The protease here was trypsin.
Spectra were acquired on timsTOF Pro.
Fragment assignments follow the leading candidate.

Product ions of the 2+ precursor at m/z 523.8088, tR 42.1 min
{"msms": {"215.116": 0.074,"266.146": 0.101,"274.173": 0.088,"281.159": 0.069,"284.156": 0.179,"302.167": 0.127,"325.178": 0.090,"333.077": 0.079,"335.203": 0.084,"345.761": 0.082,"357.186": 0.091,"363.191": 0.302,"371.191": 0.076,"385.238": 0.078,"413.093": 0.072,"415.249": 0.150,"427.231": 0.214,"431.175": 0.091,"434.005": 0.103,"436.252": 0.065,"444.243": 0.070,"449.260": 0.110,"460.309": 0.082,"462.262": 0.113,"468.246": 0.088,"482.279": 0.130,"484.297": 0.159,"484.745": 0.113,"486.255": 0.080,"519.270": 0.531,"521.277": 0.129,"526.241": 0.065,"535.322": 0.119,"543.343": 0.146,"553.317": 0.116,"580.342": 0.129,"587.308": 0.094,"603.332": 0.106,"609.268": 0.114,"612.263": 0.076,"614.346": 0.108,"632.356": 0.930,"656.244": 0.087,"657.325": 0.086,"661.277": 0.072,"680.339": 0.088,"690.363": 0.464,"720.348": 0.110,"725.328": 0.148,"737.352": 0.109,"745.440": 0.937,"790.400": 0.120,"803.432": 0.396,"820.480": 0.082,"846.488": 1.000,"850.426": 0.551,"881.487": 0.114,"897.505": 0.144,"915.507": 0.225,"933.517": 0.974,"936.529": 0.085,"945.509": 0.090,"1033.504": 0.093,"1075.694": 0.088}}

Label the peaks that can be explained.
a3 (274.17), b3-H2O (284.16), b3 (302.17), y3 (363.19), TLLG internal (385.24), b4 (415.25), y4-H2O (444.24), y4 (462.26), y5 (519.27), y6-H2O (614.35), y6 (632.36), y7 (745.44), y8 (846.49), y9-H2O (915.51), y9 (933.52)

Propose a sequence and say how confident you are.
LSTLLGVSEK
ID confidence: 99%